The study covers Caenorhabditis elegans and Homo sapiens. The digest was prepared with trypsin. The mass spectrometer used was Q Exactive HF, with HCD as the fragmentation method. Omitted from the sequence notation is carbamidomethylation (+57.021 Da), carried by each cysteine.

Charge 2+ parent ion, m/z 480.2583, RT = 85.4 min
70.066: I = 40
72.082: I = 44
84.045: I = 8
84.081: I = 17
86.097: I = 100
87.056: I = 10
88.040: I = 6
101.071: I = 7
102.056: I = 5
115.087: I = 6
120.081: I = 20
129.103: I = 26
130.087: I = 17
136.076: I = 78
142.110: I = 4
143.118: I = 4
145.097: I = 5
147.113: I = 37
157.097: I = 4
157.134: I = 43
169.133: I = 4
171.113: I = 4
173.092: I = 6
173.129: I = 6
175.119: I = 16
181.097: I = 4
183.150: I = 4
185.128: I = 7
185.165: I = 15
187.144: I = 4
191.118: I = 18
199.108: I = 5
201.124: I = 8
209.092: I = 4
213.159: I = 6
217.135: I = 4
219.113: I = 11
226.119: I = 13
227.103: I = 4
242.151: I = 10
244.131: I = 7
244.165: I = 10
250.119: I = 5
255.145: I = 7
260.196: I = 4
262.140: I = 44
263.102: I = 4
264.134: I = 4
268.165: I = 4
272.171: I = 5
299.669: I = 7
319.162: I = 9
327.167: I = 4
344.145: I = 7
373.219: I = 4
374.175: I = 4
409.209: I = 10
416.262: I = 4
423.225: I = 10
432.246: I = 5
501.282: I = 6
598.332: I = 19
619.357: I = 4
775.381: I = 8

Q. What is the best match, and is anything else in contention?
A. AIDDILGDK
Confidence: near certain, 98%
Competing matches: none close

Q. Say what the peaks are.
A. 147.113 = y1; 262.140 = y2; 319.162 = y3; 432.246 = y4; 775.381 = y7; 185.128 = b2; 129.103 = y1-H2O; 130.087 = y1-NH3; 244.131 = y2-H2O; 157.134 = a2; 344.145 = internal-IDD; 84.081 = imm(K-NH3); 86.097 = imm(L/I); 88.040 = imm(D)

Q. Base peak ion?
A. The m/z 86.097 peak is imm(L/I), meaning the immonium ion of leucine or isoleucine.

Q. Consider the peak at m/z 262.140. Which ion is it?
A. The signal at m/z 262.140 corresponds to y2, namely the last 2 residues (DK), charge 1+.

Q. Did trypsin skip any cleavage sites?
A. Zero missed sites.

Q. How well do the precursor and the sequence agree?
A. Compared with the calculated m/z (480.2558), the error amounts to +5.1 ppm.